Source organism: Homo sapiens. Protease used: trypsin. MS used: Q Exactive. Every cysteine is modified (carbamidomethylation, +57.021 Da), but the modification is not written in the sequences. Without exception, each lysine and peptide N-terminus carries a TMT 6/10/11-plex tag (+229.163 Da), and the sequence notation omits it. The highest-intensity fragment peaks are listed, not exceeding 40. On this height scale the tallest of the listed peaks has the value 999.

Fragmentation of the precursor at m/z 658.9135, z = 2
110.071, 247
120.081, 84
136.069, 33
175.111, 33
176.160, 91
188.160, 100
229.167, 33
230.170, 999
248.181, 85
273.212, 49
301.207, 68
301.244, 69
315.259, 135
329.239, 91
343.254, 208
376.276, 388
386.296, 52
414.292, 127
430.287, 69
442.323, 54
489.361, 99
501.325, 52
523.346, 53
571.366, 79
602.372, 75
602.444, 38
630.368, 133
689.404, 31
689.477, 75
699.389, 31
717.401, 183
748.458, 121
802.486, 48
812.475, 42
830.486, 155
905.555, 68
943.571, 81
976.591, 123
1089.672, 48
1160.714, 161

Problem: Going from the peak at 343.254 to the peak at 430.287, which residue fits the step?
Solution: The peaks are 87.033 apart, matching serine (S) with residue mass 87.032.

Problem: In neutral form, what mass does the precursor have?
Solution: 1315.812 Da, from (m/z − 1.00728) × 2.

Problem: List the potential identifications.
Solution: LSATLPEK, probability 0.95

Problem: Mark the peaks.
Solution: cleaved tag at 230.170, a1 at 315.259, b1 at 343.254, y1 at 376.276, b2 at 430.287, b3 at 501.325, b4 at 602.372

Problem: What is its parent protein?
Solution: Ethanolamine-phosphate phospho-lyase (ETNPPL, Q8TBG4), residues 95 to 102.

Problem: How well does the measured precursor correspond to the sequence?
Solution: We calculate m/z 658.9131, so the error is +0.6 ppm.

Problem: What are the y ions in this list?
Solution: y1.